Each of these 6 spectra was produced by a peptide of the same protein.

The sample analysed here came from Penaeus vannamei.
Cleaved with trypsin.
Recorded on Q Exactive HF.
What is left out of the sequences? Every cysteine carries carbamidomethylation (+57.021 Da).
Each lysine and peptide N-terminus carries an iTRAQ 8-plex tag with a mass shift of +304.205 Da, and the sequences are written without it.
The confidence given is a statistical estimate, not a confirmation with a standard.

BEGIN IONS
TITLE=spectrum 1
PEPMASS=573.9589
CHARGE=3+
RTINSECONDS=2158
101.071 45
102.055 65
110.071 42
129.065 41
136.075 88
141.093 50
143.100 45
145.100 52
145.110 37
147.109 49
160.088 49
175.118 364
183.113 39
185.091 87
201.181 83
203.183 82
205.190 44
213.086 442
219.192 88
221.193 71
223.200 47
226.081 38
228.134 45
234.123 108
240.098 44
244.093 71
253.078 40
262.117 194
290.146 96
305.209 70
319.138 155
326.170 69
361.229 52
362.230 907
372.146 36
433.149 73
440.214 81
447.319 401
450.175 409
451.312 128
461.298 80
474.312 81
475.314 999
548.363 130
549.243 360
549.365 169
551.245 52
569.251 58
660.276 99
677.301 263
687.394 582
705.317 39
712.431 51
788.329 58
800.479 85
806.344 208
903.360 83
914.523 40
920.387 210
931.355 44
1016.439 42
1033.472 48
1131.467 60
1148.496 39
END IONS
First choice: GIPDLNEQVCDR
Probability correct: 99%
Other possibilities: none found
Peaks accounted for: 475.314 = b2, 362.230 = b1, 687.394 = b4, 213.086 = PD internal, 450.175 = y3, 447.319 = a2, 175.118 = y1, 549.243 = y4, 677.301 = y5, 920.387 = y7, 806.344 = y6, 660.276 = y5-NH3, 290.146 = y2, 185.091 = PD-CO internal, 800.479 = b5, 903.360 = y7-NH3, 440.214 = PDLN internal, 433.149 = y3-NH3, 244.093 = NE internal, 326.170 = IPD internal, 102.055 = imm(E), 1131.467 = y9-NH3, 788.329 = y6-H2O, 569.251 = PDLNE internal, 1033.472 = y8, 101.071 = imm(Q), 228.134 = LN internal, 1016.439 = y8-NH3, 914.523 = b6, 1148.496 = y9, 226.081 = NE-H2O internal

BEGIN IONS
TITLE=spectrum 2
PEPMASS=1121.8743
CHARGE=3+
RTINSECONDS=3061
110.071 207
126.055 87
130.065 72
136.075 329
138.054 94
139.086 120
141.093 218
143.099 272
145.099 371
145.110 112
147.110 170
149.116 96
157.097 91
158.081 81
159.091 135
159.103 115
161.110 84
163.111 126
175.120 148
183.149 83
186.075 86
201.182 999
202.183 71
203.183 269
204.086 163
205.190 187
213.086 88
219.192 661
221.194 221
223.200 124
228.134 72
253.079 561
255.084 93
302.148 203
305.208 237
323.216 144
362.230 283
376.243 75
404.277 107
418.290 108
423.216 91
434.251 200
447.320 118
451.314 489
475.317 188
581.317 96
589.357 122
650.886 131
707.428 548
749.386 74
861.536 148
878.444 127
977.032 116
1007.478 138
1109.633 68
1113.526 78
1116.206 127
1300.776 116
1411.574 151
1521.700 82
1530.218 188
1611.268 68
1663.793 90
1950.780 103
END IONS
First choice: GLNCEECEDFYNDLPWRPAIEK
Probability correct: 99%
Other possibilities: none found
Peaks accounted for: 707.428 = y9^2, 451.314 = y1, 136.075 = imm(Y), 362.230 = b1, 475.317 = b2, 1411.574 = b9, 861.536 = y5, 1007.478 = b6, 159.091 = imm(W), 650.886 = y8^2, 1116.206 = precursor-NH3^3, 878.444 = b5, 589.357 = b3, 447.320 = a2, 977.032 = y13^2, 1300.776 = y8, 1950.780 = b13, 749.386 = b4

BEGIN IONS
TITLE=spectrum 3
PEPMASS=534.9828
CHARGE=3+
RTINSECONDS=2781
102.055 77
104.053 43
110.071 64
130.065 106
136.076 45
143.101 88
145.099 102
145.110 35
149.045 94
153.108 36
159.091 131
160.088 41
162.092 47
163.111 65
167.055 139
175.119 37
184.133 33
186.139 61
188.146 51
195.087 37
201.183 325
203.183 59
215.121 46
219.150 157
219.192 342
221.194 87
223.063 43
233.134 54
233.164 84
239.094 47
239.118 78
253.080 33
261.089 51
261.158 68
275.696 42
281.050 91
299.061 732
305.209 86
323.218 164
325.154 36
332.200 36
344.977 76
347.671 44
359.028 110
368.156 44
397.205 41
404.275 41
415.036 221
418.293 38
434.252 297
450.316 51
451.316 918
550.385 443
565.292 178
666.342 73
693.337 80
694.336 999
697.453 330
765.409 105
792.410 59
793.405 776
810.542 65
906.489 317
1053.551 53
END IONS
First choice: EMEVIFVK
Probability correct: 99%
Other possibilities: none found
Peaks accounted for: 694.336 = b3, 451.316 = y1, 793.405 = b4, 550.385 = y2, 697.453 = y3, 906.489 = b5, 434.252 = b1, 565.292 = b2, 765.409 = a4, 305.209 = intact tag, 233.164 = IF-CO internal, 102.055 = imm(E), 666.342 = a3, 261.158 = IF internal, 810.542 = y4, 1053.551 = b6, 261.089 = ME internal, 104.053 = imm(M), 275.696 = y2^2

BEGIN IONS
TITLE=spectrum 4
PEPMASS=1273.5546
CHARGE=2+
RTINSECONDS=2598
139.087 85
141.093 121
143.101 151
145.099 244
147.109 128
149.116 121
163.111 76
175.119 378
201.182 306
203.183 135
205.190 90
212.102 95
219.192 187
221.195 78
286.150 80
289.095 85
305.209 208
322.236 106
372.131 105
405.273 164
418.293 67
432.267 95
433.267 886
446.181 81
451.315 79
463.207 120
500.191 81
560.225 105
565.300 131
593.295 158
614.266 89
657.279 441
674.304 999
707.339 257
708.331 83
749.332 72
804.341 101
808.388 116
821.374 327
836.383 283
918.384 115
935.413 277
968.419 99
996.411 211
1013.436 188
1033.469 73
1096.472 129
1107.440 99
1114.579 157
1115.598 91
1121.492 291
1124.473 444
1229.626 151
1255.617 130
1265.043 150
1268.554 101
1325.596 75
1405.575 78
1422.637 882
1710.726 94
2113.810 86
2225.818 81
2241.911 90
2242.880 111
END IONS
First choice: QCNECQPGFWNFPNCQR
Probability correct: 99%
Other possibilities: none found
Peaks accounted for: 674.304 = y5, 433.267 = b1, 1422.637 = y11, 1124.473 = b6, 657.279 = y5-NH3, 175.119 = y1, 821.374 = y6, 1121.492 = y8, 836.383 = b4, 935.413 = y7, 707.339 = b3, 996.411 = b5, 305.209 = intact tag, 405.273 = a1, 593.295 = b2, 1265.043 = precursor-NH3^2, 565.300 = a2, 1096.472 = a6, 463.207 = y3, 808.388 = a4, 918.384 = y7-NH3, 560.225 = y4-NH3, 372.131 = PNC internal, 804.341 = y6-NH3, 1268.554 = y9, 968.419 = y15-H2O^2, 1107.440 = b6-NH3, 212.102 = PN internal, 1710.726 = y13, 2113.810 = y16, 289.095 = CQ internal, 446.181 = y3-NH3, 500.191 = PNCQ internal, 286.150 = y2-NH3, 1325.596 = y10

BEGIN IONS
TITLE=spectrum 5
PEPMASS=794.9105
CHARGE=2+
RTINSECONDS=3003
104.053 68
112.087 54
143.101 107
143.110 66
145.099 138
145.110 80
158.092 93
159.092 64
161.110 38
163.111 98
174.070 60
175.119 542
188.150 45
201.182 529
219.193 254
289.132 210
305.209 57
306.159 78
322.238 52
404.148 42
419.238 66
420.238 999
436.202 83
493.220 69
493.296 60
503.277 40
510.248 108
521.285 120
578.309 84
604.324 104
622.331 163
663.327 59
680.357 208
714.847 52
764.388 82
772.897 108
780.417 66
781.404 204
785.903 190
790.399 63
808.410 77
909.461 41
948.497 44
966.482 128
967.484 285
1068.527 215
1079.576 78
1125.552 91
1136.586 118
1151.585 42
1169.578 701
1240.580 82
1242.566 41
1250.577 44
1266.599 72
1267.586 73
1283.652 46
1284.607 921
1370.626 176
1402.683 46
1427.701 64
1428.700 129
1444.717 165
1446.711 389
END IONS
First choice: DTTWTGLGFMR
Probability correct: 99%
Other possibilities: none found
Peaks accounted for: 420.238 = b1, 1169.578 = y10, 175.119 = y1, 967.484 = y8, 1068.527 = y9, 289.132 = y2-NH3, 680.357 = y6, 781.404 = y7, 785.903 = precursor-H2O^2, 622.331 = b3, 966.482 = b6, 521.285 = b2, 1136.586 = b8, 510.248 = y4, 604.324 = b3-H2O, 158.092 = y1-NH3, 436.202 = y3-NH3, 306.159 = y2, 1079.576 = b7, 808.410 = b4, 493.220 = y4-NH3, 104.053 = imm(M), 780.417 = a4, 159.092 = imm(W), 790.399 = b4-H2O, 493.296 = a2, 663.327 = y6-NH3, 112.087 = imm(R-NH3), 1283.652 = b9, 909.461 = b5, 503.277 = b2-H2O

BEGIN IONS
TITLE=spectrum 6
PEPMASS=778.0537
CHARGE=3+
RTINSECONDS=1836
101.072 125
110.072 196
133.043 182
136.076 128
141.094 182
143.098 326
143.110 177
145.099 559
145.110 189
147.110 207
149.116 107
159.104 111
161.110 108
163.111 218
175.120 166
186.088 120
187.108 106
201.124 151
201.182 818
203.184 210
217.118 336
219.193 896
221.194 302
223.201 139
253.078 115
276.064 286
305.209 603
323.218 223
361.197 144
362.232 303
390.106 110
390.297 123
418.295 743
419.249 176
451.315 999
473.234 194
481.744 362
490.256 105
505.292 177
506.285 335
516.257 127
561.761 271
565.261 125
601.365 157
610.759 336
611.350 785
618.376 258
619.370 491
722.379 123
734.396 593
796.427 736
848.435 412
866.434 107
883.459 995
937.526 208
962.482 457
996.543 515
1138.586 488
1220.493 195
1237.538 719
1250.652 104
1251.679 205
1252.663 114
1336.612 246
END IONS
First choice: GGSLDNNCDVLSGQCK
Probability correct: 99%
Other possibilities: none found
Peaks accounted for: 451.315 = y1, 883.459 = y5, 611.350 = y2, 796.427 = y4, 1237.538 = b9, 305.209 = intact tag, 734.396 = b5, 996.543 = y6, 619.370 = b4, 962.482 = b7, 848.435 = b6, 506.285 = b3, 362.232 = b1, 276.064 = CD internal, 1336.612 = b10, 133.043 = imm(C(cam)), 419.249 = b2, 601.365 = b4-H2O, 201.124 = SL internal, 101.072 = imm(Q), 722.379 = y3-NH3, 186.088 = GQ internal, 390.106 = NCD internal, 866.434 = y5-NH3, 490.256 = y6-NH3^2

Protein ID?
Laminin subunit beta-1 (C7M84_007646, A0A423TBN1).